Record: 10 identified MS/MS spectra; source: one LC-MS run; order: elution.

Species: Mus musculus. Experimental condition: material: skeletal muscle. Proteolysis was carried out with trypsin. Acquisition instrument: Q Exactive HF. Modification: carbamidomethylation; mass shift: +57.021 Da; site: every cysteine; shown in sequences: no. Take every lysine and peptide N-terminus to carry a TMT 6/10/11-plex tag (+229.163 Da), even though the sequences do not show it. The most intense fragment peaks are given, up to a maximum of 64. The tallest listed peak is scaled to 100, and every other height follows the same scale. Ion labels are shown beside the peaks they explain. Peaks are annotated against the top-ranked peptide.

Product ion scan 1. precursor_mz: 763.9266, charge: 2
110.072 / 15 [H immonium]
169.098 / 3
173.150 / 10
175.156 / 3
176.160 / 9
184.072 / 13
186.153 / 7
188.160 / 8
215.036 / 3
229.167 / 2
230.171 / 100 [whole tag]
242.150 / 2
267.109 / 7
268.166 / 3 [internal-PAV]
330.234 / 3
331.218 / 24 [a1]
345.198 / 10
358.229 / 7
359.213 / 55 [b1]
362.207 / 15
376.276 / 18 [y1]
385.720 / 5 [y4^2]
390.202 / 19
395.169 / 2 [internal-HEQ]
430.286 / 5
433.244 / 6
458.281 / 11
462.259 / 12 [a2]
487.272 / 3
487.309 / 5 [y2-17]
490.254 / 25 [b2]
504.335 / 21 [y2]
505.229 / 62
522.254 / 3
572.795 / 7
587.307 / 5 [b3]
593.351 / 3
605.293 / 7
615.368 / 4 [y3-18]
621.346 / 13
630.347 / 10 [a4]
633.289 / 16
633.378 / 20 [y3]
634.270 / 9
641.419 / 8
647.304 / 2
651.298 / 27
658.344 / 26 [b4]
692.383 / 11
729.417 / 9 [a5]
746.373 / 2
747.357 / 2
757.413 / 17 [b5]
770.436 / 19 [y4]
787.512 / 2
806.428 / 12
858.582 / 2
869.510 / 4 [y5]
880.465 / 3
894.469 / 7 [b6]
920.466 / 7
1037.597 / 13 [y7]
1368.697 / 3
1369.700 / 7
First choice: EMPAVHEQK
Conf.: 99%
Precursor neutral mass: 1525.839 Da

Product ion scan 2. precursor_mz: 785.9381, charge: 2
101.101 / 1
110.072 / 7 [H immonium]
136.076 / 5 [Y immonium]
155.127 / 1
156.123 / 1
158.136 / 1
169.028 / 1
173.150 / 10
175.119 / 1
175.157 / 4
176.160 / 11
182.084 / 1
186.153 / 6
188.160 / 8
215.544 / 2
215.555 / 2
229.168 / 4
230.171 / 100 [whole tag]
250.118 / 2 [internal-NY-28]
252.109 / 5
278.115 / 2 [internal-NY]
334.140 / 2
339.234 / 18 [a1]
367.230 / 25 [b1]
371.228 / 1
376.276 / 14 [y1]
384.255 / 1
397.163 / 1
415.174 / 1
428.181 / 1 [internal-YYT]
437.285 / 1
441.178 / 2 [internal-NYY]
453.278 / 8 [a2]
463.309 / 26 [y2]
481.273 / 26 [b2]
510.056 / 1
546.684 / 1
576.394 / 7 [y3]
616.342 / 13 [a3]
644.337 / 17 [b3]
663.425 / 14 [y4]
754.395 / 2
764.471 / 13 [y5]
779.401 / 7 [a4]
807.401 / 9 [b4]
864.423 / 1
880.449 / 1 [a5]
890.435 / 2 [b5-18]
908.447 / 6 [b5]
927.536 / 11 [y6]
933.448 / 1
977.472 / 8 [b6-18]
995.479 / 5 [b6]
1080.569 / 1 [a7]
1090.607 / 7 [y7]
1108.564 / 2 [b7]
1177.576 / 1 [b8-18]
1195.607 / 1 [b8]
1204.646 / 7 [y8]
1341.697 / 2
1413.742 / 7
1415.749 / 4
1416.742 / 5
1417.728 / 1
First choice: HNYYTSISK
Conf.: 99%
Precursor neutral mass: 1569.862 Da

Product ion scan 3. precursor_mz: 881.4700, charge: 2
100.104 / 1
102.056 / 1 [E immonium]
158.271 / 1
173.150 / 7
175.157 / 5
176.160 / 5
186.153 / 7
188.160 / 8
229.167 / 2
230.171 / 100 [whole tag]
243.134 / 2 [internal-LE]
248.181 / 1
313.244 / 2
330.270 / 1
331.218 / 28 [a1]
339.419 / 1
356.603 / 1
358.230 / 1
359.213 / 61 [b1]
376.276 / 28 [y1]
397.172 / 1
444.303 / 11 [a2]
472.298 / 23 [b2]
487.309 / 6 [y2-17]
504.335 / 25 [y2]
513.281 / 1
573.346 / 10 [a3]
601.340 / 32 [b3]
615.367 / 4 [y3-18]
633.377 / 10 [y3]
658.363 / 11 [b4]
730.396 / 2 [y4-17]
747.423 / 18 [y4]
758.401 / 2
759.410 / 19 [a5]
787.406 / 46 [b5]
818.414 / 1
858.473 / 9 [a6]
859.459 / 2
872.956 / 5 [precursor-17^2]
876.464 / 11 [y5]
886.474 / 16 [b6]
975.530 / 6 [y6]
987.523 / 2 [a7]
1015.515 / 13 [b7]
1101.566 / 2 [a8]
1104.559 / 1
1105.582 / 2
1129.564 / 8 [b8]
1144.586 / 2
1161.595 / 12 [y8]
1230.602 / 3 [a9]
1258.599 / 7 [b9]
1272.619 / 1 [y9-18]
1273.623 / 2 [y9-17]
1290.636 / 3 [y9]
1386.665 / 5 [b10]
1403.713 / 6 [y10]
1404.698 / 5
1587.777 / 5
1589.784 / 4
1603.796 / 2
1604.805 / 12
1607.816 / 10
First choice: ELEGEVENEQK
Conf.: 99%
Precursor neutral mass: 1760.925 Da

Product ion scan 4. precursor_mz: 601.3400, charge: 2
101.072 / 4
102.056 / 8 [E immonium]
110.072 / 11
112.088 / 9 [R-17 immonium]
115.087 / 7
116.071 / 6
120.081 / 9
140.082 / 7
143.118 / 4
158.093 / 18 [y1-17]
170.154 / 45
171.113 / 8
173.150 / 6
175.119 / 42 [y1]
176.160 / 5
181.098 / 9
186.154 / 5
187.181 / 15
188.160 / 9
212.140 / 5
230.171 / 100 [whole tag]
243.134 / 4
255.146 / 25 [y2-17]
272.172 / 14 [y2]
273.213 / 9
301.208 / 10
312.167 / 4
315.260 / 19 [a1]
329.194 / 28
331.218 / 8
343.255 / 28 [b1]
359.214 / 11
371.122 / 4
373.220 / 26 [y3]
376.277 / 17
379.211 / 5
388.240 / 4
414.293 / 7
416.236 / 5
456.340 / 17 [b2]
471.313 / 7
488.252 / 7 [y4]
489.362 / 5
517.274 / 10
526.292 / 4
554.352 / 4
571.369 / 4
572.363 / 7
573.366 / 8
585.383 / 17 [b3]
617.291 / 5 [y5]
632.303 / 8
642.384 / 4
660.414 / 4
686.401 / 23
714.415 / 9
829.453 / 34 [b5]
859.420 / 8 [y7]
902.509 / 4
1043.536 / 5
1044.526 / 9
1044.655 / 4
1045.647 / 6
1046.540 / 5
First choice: LLEEDTPR
Conf.: 99%
Precursor neutral mass: 1200.665 Da

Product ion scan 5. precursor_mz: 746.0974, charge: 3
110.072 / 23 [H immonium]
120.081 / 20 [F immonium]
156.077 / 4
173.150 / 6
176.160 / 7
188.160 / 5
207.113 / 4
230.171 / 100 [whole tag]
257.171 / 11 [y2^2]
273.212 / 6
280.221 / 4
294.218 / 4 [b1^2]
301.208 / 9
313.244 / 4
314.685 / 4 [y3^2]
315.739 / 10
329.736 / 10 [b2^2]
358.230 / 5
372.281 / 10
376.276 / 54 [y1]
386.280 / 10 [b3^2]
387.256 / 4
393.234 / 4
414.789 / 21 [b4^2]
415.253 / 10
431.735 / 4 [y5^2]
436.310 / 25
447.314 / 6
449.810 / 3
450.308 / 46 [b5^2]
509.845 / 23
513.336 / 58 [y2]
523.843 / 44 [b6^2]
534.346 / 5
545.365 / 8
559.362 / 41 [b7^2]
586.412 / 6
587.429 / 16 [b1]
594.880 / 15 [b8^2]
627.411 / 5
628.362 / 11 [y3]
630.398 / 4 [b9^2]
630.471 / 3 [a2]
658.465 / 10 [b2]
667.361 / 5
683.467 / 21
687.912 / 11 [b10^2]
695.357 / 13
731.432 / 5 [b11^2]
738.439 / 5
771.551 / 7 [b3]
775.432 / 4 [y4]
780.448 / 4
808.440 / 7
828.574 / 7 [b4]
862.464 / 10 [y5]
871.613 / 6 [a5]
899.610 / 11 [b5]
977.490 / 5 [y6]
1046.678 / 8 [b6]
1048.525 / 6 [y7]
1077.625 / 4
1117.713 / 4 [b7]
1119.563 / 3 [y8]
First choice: KAIGAFAAADSFDHK
Conf.: 99%
Precursor neutral mass: 2235.270 Da

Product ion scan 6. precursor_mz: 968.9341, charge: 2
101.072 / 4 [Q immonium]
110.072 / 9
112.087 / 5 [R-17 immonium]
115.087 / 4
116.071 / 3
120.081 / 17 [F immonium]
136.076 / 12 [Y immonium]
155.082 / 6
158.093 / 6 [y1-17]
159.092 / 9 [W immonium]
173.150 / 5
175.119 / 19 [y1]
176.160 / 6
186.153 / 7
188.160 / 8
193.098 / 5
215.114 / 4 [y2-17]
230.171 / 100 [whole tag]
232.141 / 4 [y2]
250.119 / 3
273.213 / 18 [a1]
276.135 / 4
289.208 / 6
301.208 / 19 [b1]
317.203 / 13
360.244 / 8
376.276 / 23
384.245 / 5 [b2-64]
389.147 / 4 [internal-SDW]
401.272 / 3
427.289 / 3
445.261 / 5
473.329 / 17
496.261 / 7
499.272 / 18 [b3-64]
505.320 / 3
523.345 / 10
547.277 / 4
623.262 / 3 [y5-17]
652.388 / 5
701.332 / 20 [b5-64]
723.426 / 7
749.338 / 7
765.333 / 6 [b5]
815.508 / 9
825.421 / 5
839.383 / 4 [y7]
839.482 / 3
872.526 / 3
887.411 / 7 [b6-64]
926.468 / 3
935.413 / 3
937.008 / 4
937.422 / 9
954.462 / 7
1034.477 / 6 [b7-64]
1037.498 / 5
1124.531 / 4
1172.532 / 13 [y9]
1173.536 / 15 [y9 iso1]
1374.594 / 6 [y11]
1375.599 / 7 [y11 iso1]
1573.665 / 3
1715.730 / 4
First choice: AM[+15.9949]DSDWFAQNYMGR
Conf.: 90%
Precursor neutral mass: 1935.854 Da

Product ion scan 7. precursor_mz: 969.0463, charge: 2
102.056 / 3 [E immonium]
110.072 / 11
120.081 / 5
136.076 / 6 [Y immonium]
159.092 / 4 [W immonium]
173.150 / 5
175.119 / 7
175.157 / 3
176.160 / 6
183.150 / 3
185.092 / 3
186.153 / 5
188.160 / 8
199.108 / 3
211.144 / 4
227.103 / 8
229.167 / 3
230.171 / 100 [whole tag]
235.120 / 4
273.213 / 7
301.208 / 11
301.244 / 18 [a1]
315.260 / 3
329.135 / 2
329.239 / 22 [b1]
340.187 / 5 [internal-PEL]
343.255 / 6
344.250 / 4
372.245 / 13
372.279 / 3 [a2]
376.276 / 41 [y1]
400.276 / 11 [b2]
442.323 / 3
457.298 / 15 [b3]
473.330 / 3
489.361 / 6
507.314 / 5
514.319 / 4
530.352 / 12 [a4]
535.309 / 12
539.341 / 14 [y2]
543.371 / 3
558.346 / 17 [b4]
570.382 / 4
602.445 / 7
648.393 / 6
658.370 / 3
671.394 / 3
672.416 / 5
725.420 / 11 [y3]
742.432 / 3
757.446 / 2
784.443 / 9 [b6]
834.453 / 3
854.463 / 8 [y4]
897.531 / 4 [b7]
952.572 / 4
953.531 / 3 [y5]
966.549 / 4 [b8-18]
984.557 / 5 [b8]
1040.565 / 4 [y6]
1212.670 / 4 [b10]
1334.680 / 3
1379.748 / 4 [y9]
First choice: VAGTPELSVEWYK
Conf.: 99%
Precursor neutral mass: 1936.078 Da

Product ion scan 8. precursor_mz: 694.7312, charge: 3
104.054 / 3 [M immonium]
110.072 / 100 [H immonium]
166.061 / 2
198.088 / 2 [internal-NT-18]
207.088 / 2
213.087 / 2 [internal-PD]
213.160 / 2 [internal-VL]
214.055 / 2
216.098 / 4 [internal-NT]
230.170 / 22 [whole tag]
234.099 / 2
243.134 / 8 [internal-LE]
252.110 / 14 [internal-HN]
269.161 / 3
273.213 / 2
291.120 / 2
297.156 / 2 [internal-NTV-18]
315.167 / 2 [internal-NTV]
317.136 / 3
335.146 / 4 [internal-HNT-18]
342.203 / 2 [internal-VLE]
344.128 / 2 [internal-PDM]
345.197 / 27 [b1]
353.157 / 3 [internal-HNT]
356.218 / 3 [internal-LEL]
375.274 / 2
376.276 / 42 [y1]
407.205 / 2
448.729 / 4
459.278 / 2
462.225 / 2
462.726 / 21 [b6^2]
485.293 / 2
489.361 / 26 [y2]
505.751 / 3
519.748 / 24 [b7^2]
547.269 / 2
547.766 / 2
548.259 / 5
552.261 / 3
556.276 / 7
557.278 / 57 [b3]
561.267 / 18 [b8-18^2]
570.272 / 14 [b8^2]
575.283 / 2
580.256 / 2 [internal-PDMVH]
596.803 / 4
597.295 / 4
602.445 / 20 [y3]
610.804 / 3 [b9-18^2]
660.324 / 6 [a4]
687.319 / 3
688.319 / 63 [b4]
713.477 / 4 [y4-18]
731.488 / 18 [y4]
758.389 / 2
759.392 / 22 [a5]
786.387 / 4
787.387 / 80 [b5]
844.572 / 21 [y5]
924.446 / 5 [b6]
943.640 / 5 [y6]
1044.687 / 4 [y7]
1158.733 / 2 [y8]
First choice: DPDMVHNTVLELIK
Conf.: 99%
Precursor neutral mass: 2081.172 Da

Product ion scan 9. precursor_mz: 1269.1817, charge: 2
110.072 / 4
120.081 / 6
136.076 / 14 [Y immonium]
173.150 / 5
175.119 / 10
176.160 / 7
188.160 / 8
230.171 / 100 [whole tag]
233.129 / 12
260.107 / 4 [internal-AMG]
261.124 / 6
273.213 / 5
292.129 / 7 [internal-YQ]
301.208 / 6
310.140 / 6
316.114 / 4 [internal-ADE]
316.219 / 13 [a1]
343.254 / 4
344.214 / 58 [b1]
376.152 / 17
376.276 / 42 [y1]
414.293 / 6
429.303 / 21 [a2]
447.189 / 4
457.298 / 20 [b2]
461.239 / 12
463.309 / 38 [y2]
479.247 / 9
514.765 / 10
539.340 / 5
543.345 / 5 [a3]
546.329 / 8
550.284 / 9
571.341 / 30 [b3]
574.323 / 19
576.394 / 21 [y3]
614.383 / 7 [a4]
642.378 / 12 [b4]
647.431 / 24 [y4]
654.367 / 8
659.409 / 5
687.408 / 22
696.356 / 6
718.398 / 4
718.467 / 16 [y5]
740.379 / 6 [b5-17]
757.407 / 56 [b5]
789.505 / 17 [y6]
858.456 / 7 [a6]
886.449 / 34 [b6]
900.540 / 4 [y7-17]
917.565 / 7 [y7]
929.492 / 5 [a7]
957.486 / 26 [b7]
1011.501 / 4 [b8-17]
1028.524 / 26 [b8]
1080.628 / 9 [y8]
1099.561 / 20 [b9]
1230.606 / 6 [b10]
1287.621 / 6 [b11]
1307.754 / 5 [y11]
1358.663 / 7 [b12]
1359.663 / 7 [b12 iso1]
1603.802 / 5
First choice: NINADEAAAMGAVYQAAALSK
Conf.: 99%
Precursor neutral mass: 2536.349 Da

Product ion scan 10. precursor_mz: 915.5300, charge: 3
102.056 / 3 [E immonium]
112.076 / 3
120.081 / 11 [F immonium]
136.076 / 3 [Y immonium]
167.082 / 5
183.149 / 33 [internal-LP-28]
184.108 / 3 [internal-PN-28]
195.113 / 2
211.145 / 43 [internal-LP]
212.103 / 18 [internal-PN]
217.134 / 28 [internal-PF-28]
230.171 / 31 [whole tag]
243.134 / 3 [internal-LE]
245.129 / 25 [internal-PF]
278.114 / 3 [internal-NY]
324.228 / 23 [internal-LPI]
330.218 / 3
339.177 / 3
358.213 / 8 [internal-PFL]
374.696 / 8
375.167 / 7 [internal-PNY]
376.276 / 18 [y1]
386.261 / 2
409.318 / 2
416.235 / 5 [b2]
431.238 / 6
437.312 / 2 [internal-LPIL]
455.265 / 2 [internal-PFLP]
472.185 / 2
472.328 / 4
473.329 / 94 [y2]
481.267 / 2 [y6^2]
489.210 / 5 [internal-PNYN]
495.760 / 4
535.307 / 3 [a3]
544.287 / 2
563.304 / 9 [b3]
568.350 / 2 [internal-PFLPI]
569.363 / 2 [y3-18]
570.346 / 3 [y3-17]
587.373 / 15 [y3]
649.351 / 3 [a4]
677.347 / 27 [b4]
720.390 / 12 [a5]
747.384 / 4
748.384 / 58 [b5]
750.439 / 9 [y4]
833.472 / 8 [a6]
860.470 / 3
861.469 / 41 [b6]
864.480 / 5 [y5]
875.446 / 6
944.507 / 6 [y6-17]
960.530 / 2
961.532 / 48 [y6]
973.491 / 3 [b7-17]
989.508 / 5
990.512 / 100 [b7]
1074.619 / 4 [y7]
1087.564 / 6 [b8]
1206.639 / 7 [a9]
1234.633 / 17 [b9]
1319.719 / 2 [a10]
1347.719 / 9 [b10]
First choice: EGFNALEPFLPILIPNYNPK
Conf.: 90%
Precursor neutral mass: 2743.568 Da